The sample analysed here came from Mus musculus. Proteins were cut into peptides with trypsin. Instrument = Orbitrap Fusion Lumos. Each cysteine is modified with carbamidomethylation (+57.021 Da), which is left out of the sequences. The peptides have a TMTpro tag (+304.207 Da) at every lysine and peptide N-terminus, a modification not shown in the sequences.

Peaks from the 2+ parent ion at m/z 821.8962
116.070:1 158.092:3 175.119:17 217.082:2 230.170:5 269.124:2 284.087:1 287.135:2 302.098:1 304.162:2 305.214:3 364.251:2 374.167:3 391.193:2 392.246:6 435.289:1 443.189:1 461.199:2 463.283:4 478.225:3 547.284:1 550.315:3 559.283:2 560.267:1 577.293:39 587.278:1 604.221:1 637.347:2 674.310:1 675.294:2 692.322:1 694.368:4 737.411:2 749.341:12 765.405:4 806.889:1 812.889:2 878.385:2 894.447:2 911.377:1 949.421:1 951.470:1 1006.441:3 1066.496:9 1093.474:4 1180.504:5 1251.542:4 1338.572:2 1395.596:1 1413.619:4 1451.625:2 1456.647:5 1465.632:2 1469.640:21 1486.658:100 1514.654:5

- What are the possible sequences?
  1) SASSGAEGDVSSER - confident, 99%

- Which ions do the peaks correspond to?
  158.092 [y1-NH3+], 175.119 [y1+], 217.082 [int SE], 284.087 [int EGD-H2O], 287.135 [y2-NH3+], 302.098 [int EGD], 304.162 [y2+], 305.214 [whole tag], 364.251 [a1+], 374.167 [y3-NH3+], 391.193 [y3+], 392.246 [b1+], 435.289 [a2+], 461.199 [y4-NH3+], 463.283 [b2+], 478.225 [y4+], 550.315 [b3+], 559.283 [y5-H2O+], 560.267 [y5-NH3+], 577.293 [y5+], 637.347 [b4+], 674.310 [y6-H2O+], 675.294 [y6-NH3+], 692.322 [y6+], 694.368 [b5+], 737.411 [a6+], 749.341 [y7+], 765.405 [b6+], 812.889 [parent-H2O++], 878.385 [y8+], 894.447 [b7+], 949.421 [y9+], 951.470 [b8+], 1006.441 [y10+], 1066.496 [b9+], 1093.474 [y11+], 1180.504 [y12+], 1251.542 [y13+]

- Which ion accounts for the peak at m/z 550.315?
  m/z 550.315: b3+, the first 3 residues (SAS), charge 1+.

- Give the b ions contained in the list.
  b1, b2, b3, b4, b5, b6, b7, b8 and b9.

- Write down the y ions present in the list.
  y1, y2, y3, y4, y5, y6, y7, y8, y9, y10, y11, y12 and y13.